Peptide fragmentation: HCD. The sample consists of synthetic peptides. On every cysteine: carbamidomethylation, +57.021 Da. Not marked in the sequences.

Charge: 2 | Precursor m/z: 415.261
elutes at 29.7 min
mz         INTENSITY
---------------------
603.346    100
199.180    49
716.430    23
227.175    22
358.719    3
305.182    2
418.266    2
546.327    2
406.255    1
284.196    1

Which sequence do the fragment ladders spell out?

Given a precursor m/z of 415.261 and a charge of 2+, the neutral mass equals 828.507 Da.

For the y series, read from the C-terminus and start from water plus a proton (19.018):
y 305.182: +286.164 = residues not identified by this step
y 418.266: +113.084 = L/I
y 546.327: +128.061 = Q
y 603.346: +57.019 = G
y 716.430: +113.084 = L/I
Whole peptide (MH+) minus the last y ion: 113.08 = L/I

b ladder from the N-terminus, baseline proton = 1.007:
b2 227.175: +226.168 = a gap consistent with L/I + L/I
b3 284.196: +57.021 = G

The steps fix LLGQL[286.164 Da], where a mass stands for residues that they leave open. Read L as L or I.

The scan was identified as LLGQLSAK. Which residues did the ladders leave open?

The gap of 286.164 is SAK, calculated 286.164.
The whole peptide comes to 828.507 Da, against 828.507 measured.

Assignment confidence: high
Labelled peaks:
603.346 y6
199.180 a2
716.430 y7
227.175 b2
358.719 y7^2
305.182 y3
418.266 y4
546.327 y5
406.255 precursor-H2O^2
284.196 b3